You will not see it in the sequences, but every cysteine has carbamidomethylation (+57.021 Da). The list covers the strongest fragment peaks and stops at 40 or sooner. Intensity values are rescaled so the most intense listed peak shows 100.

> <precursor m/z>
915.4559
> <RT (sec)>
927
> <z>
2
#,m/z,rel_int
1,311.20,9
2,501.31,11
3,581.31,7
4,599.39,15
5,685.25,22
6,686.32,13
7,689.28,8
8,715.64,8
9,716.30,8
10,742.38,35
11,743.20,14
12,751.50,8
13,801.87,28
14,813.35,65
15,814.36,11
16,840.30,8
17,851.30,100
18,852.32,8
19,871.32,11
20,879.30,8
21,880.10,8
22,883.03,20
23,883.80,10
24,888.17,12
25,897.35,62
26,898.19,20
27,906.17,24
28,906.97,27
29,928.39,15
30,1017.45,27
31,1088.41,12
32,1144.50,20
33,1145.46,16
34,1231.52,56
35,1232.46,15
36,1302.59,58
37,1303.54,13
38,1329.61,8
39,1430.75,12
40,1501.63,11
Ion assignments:
311.20  b3-H2O
501.31  y4
581.31  b6-H2O
599.39  b6
685.25  y6
686.32  b7
716.30  y14²⁺
742.38  y7
743.20  y7 isotope
751.50  y15²⁺
801.87  y16²⁺
813.35  y8
814.36  y8 isotope
906.17  p-H2O²⁺
928.39  y9
1017.45  b10
1088.41  b11
1144.50  y11
1231.52  y12
1232.46  y12 isotope
1302.59  y13
1303.54  y13 isotope
1329.61  b14
1430.75  y14
1501.63  y15
Rank 1: NITAKASSEDAGPSPQTR (very strong)
Mods: none
Precursor error: +3.1 ppm
Matched intensity: 61%
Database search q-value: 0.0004
Specificity: one end was not made by the enzyme

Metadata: The sample: run type: standard; material: synthetic tryptic peptide pool. Spectra from Orbitrap Fusion ETD, fragmentation method CID. MS2 resolution: low (0.5 m/z tolerance). Origin: chemical peptide synthesis.